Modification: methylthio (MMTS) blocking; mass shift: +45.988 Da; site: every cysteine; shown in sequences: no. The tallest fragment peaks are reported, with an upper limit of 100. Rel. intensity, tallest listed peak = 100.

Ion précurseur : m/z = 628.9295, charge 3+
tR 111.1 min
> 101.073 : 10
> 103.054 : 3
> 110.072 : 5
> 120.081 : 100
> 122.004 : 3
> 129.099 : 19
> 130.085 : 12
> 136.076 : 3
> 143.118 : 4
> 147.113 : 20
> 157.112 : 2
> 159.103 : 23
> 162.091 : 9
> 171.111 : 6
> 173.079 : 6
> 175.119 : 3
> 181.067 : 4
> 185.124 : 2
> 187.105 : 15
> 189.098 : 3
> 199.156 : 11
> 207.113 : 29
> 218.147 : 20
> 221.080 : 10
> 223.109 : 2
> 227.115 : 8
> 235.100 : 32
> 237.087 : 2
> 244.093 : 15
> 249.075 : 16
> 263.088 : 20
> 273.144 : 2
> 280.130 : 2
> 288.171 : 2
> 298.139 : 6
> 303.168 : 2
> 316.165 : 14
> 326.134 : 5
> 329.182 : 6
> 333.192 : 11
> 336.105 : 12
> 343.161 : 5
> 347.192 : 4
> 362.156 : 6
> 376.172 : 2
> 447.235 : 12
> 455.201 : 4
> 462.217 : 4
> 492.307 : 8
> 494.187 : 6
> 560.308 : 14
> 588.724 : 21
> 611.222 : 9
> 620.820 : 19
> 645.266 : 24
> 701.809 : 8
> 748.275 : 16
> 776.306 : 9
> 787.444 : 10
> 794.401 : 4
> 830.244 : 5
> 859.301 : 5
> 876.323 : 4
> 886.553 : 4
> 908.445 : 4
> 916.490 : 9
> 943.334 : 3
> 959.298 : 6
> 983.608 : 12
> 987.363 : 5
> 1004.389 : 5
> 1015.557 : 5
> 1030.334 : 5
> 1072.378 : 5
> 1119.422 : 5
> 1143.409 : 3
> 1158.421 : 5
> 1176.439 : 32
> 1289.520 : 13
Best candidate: FSVCLLGDQQHCDEAK
Certainty: 99%
Mods: only the fixed ones
Calculated mass: 1883.7674 Da
Error: -0.4 ppm
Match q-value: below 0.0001
Order not fixed by the main ion series: F1-V3
Identified fragments: [(110.07, "imm H"), (120.08, "imm F"), (130.09, "y1-NH3"), (143.12, "LG-CO internal"), (147.11, "y1"), (171.11, "LG internal"), (207.11, "a2"), (218.15, "y2"), (221.08, "VC-CO internal"), (249.08, "VC internal"), (263.09, "CL internal"), (316.17, "b3-H2O"), (329.18, "y3-H2O"), (336.11, "SVC internal"), (347.19, "y3"), (362.16, "VCL internal"), (376.17, "CLL internal"), (462.22, "y4"), (494.19, "y8-NH3^2+"), (588.72, "y10^2+"), (611.22, "y5"), (645.27, "y11^2+"), (701.81, "y12^2+"), (748.28, "y6"), (776.31, "y13^2+"), (859.30, "y7-NH3"), (876.32, "y7"), (987.36, "y8-NH3"), (1004.39, "y8"), (1119.42, "y9"), (1158.42, "y10-H2O"), (1176.44, "y10"), (1289.52, "y11")]
Another precursor seems to contribute: QDVENILNWK [z=2] - b2 244.09, y2 333.19, b3 343.16, y3 447.24, y6 787.44, y7 916.49, y8 1015.56

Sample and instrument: Source organism: Gallus gallus. The sample: strain: specific-pathogen-free White Leghorn; material: spleen; time: 4 days post-infection. The peptides result from digestion with trypsin. Instrument for these spectra: Q Exactive.